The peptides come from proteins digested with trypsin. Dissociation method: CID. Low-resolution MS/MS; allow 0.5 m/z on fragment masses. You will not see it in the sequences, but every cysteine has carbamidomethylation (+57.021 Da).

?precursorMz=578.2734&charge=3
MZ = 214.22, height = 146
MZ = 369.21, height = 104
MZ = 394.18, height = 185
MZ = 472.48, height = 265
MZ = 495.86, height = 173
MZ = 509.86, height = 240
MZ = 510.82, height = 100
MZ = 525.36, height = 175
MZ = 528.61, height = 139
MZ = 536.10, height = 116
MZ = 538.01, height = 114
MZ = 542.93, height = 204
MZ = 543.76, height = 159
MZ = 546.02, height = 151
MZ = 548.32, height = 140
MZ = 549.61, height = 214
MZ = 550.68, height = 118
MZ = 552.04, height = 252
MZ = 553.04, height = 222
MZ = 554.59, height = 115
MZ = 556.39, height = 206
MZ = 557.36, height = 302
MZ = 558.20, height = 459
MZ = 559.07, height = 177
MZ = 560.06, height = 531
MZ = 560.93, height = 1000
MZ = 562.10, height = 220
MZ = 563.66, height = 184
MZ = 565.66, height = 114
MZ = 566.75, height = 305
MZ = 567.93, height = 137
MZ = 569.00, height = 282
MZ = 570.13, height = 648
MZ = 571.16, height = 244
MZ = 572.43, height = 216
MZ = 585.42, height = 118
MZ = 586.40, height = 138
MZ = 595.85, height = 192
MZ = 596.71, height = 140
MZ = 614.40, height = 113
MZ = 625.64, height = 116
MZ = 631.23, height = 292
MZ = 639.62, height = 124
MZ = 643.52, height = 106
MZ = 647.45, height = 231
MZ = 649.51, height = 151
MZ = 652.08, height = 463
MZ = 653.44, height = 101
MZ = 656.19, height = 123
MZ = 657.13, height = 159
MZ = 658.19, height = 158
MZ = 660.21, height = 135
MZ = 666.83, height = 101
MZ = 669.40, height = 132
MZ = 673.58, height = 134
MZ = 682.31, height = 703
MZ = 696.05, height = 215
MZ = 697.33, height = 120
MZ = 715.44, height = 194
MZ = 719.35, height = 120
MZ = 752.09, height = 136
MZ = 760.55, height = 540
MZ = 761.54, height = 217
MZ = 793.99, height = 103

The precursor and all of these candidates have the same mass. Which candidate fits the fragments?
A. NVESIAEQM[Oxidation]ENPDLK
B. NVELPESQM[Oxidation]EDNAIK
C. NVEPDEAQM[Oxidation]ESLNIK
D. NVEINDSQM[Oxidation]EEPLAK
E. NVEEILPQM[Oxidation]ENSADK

The answer is NVESIAEQM[Oxidation]ENPDLK, option A.

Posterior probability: 0.99
Fragment assignments: 214.22 b_2, 472.48 y_4, 495.86 y_8^2, 509.86 b_9^2, 525.36 b_5-H2O, 560.06 y_9^2, 586.40 y_5, 595.85 y_10^2, 614.40 b_6, 652.08 y_11^2, 696.05 y_12^2, 715.44 y_6, 760.55 y_13^2, 793.99 b_14^2